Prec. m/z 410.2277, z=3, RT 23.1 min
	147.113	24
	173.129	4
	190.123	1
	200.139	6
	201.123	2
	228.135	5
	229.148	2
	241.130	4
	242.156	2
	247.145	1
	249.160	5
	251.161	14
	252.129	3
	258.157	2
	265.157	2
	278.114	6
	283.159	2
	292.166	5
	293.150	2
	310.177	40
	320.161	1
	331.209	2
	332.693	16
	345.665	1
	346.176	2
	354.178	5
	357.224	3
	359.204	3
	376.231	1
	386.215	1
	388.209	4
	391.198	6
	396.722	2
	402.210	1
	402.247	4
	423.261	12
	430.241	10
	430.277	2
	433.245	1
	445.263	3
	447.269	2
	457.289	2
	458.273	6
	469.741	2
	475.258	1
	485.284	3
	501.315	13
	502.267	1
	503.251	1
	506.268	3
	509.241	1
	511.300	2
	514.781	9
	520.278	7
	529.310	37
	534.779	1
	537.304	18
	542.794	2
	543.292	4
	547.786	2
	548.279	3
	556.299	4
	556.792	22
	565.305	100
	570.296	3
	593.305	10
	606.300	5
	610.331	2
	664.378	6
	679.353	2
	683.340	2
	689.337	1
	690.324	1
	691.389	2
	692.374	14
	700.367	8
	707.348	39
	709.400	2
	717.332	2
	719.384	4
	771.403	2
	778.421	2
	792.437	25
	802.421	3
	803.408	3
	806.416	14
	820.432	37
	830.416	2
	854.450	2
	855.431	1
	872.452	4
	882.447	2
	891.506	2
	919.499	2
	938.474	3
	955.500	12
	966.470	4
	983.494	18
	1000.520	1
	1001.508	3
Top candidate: VTRTAYNLYK
Assignment confidence: 99%
Formula: C56H89N15O16; Calculated monoisotopic mass: 1227.6612 Da; Error: +0.1 ppm; Bonds covered: 9 of 9; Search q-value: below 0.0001; Protein match: Little elongation complex subunit 2 (ICE2, Q659A1); Position in protein: 881-890; Protein's organism: Homo sapiens; Order taken from the database: none
Identified fragments: y1 = 147.113, y2 = 310.177, y3 = 423.261, y4 = 537.304, y5 = 700.367, y6 = 771.403, y7 = 872.452, y8++ = 514.781, y9++ = 565.305, b2 = 201.123, b3 = 357.224, b4 = 458.273, b5 = 529.310, b5++ = 265.157, b6 = 692.374, b7 = 806.416, b8 = 919.499, y2-H2O = 292.166, y2-NH3 = 293.150, y4-NH3 = 520.278, y5-NH3 = 683.340, y7-H2O = 854.450, y7-NH3 = 855.431, y8-NH3++ = 506.268, y9-H2O++ = 556.299, y9-NH3++ = 556.792, b5-H2O = 511.300, a2 = 173.129, a4 = 430.277, a5 = 501.315, a6 = 664.378, a7 = 778.421, a8 = 891.506, internal NL-CO = 200.139, internal NL = 228.135, internal TR = 258.157, internal YN = 278.114, internal TRT = 359.204, internal YNL = 391.198, internal TRTA = 430.241

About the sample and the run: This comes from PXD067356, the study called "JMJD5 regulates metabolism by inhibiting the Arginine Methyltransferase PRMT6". Species in the dataset: Homo sapiens and Mus musculus. The sample: genotype: JMJD5 wild type. The digesting enzyme was trypsin. The mass spectrometer used was Orbitrap Fusion Lumos, with HCD as the fragmentation method.